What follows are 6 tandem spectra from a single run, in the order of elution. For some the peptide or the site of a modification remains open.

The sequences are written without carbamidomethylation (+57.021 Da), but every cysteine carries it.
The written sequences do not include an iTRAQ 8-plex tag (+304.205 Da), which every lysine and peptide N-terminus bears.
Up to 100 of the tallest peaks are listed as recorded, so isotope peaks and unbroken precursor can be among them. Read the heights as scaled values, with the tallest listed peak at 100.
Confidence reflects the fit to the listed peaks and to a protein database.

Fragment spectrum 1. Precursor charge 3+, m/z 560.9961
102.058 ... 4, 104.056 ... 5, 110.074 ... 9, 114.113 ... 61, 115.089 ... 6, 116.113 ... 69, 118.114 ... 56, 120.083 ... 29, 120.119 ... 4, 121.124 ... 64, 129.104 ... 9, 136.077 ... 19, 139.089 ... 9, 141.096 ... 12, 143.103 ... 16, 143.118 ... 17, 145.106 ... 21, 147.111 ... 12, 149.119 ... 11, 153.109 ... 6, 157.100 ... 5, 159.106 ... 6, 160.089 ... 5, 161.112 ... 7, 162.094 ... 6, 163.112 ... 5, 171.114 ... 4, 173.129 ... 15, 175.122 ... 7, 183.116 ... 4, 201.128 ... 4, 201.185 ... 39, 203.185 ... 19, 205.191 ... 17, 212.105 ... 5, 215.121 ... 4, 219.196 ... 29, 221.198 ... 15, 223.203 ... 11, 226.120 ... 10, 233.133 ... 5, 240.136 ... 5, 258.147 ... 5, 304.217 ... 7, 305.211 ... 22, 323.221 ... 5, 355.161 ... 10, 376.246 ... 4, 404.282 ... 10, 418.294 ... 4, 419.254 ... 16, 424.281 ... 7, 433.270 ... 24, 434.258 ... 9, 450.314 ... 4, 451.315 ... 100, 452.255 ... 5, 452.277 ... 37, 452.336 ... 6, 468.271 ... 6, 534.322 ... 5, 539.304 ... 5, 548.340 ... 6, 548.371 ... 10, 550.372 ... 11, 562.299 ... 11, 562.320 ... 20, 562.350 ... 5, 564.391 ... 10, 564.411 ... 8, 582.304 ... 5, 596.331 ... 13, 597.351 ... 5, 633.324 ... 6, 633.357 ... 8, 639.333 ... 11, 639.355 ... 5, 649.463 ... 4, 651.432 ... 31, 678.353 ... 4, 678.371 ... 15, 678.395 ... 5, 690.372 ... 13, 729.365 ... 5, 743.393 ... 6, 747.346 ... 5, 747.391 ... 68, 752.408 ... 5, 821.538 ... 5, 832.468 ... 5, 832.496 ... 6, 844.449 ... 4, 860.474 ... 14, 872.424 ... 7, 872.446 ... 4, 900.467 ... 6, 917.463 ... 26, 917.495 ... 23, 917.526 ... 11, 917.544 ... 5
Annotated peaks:
451.315  y1
433.270  b1
633.357  b3
747.391  b4
860.474  b5
917.495  b6
900.467  b6-NH3
305.211  intact tag
114.113  reporter ion
116.113  reporter ion
118.114  reporter ion
120.119  reporter ion
Proposed sequence: QAENIGAELK
Certainty: 80%
Lower-ranked matches: none

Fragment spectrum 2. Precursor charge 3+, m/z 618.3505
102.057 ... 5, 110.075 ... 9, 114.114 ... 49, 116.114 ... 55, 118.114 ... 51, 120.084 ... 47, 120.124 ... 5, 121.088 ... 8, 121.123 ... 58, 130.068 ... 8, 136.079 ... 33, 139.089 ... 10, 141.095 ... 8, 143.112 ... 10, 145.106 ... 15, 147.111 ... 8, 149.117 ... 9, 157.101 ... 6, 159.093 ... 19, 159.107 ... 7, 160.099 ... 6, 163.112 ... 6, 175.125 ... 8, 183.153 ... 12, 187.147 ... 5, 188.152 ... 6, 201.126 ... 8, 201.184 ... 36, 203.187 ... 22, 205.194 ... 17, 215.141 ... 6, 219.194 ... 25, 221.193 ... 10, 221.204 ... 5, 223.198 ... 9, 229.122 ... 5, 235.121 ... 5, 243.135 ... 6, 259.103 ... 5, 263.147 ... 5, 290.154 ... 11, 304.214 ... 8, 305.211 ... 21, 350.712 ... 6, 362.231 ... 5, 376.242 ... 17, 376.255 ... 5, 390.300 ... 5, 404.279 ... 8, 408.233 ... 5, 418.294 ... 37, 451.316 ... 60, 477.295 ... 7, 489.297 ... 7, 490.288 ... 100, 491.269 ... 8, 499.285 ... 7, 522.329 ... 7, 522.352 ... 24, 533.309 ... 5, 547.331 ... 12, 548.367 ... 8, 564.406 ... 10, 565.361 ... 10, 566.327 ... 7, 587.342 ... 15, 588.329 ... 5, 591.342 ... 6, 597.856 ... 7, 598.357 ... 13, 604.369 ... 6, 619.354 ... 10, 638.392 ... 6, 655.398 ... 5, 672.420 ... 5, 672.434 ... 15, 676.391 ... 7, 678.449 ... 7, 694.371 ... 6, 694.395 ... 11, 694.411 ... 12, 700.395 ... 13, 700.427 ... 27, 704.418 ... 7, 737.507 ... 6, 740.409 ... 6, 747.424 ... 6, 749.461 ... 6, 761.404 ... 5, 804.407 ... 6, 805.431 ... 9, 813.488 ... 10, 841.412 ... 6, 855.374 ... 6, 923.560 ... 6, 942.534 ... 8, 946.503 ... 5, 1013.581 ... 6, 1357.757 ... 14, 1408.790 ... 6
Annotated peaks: no ion series assigned
Proposed sequence: no confident match

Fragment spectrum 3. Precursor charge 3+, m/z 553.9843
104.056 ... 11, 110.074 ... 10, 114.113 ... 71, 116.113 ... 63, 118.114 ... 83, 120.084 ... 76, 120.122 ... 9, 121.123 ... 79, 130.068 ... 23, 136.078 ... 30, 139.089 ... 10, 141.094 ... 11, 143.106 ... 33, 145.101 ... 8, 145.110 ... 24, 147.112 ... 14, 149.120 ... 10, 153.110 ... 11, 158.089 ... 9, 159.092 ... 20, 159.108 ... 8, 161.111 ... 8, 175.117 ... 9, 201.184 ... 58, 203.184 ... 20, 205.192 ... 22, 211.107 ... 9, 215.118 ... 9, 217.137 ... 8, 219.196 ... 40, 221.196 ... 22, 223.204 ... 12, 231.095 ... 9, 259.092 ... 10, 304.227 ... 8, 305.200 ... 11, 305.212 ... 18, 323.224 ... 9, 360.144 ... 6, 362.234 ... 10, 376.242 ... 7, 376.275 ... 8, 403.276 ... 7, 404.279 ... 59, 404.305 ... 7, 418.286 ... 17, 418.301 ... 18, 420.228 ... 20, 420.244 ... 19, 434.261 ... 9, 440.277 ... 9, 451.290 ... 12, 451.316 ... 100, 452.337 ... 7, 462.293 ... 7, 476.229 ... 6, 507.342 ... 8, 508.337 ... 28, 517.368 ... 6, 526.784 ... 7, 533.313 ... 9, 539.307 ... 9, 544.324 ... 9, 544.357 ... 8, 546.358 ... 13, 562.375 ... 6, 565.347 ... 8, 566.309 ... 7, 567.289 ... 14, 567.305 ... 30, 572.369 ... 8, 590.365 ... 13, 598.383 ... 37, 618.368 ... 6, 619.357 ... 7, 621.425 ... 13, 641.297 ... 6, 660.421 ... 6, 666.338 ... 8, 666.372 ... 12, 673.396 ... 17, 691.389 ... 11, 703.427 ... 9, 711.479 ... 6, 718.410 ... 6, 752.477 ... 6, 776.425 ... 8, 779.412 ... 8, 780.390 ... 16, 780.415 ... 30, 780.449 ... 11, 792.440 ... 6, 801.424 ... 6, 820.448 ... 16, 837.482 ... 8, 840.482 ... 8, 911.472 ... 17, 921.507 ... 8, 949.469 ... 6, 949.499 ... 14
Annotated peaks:
451.316  y1
598.383  y2
404.279  b1
590.365  b2
820.448  b4
949.499  b5
673.396  b3-H2O
159.092  imm. W
305.212  intact tag
114.113  reporter ion
116.113  reporter ion
118.114  reporter ion
120.122  reporter ion
Proposed sequence: VWTEELFK
Certainty: 90%
Lower-ranked matches: none
Share of listed intensity explained: 30%; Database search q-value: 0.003; Protein match: 1-phosphatidylinositol 4,5-bisphosphate phosphodiesterase (PLCB3, A0ABI8ANY7); Position in protein: 130-137

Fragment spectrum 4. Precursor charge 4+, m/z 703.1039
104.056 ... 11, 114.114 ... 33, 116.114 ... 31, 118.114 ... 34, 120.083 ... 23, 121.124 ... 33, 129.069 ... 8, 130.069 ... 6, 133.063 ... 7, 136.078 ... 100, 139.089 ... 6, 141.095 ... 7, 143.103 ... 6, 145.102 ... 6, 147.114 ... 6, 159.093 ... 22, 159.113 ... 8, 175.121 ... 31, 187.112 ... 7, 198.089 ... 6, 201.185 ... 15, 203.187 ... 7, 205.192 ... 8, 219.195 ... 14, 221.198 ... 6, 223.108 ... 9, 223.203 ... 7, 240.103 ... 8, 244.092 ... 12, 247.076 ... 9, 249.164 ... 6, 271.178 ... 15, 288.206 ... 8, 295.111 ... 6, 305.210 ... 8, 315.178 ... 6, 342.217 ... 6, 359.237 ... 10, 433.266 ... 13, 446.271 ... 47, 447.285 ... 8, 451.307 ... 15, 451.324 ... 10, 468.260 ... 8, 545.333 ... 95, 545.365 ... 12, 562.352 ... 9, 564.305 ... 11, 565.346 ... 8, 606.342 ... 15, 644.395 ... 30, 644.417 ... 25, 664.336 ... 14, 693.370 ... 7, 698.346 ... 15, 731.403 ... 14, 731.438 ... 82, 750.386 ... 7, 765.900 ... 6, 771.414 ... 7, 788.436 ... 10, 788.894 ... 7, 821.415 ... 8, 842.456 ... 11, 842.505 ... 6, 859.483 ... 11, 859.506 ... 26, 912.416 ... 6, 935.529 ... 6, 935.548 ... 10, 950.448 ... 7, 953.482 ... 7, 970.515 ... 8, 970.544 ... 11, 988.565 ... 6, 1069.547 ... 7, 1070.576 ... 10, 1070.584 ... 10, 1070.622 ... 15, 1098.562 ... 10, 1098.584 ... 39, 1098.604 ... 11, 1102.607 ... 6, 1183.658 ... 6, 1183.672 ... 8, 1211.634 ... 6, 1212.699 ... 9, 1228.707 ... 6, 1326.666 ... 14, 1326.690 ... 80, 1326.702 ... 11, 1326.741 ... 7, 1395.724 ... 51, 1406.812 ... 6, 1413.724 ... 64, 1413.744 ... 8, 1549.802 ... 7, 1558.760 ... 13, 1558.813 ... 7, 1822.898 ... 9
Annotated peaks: no ion series assigned
Proposed sequence: unidentified

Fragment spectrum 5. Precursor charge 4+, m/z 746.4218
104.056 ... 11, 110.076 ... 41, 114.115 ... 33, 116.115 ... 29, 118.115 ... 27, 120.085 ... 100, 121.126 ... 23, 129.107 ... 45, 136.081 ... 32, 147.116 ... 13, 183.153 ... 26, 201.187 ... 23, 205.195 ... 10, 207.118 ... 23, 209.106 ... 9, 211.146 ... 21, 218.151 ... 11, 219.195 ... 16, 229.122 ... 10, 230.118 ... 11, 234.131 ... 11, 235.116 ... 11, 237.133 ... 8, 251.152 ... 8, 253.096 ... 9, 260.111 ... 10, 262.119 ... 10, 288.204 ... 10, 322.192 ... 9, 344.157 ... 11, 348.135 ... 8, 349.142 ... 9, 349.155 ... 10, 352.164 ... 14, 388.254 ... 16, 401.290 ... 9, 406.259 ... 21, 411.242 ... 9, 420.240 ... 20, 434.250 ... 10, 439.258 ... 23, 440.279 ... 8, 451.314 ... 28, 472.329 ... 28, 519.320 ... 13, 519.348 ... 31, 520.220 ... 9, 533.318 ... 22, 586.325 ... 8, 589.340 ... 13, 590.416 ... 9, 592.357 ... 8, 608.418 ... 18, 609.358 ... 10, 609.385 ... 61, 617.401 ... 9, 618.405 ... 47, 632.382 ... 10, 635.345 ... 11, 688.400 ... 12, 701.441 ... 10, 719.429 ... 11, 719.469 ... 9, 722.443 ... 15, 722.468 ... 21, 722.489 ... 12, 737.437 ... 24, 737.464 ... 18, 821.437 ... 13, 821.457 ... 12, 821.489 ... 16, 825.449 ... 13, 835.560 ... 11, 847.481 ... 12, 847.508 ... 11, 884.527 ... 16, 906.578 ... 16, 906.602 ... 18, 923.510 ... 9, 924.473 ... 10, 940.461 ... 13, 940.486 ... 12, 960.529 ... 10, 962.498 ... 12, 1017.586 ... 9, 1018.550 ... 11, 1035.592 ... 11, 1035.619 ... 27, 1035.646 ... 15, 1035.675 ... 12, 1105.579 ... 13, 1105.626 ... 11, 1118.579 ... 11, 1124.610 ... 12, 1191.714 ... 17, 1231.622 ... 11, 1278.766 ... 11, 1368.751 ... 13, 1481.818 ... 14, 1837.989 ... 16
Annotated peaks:
451.314  y1
609.385  y3
821.457  y5
411.242  y5(2+)
420.240  b1
533.318  b2
632.382  b3
847.481  b5
1018.550  b7
592.357  y3-NH3
114.115  reporter ion
116.115  reporter ion
118.115  reporter ion
Proposed sequence: DIVTNNGVIHLIDQVLIPDSAK
Certainty: 80%
Lower-ranked matches: none

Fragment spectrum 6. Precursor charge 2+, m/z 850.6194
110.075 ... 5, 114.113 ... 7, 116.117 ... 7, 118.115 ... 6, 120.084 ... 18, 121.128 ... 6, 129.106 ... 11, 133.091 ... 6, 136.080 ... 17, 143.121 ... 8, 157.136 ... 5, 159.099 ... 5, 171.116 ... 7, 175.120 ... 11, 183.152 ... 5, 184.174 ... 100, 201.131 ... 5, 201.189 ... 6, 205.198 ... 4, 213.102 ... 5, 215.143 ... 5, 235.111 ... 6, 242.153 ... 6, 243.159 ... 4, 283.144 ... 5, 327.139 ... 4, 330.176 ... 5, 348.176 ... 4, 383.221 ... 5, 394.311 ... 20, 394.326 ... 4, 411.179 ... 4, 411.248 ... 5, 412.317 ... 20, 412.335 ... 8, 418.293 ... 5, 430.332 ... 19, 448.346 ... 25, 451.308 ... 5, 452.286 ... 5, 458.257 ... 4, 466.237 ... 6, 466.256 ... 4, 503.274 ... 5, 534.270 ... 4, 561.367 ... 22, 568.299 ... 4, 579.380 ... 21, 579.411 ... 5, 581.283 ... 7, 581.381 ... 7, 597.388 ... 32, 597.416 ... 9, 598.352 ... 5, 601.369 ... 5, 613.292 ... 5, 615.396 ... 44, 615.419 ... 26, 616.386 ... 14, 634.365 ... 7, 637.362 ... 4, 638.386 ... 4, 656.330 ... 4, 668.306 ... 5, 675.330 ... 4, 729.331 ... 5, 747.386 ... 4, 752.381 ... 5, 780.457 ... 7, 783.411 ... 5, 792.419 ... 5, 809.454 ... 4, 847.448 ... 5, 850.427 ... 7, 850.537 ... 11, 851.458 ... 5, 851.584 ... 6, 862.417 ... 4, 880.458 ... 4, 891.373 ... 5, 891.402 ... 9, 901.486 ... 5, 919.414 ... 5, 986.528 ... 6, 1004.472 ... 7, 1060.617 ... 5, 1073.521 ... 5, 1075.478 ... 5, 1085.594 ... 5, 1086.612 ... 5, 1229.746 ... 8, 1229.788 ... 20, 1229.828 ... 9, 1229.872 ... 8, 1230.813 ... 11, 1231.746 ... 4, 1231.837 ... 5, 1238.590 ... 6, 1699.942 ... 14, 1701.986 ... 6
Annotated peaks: no ion series assigned
Proposed sequence: unassigned

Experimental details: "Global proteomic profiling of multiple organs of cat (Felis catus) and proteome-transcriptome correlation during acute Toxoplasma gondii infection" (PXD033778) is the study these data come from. Taxonomy: Felis catus. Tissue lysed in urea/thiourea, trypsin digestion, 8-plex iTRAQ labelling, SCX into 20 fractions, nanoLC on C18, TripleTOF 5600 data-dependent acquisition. Conditions of this sample: time: 7 days post-infection. The protease here was trypsin. What were the spectra measured on? TripleTOF 5600.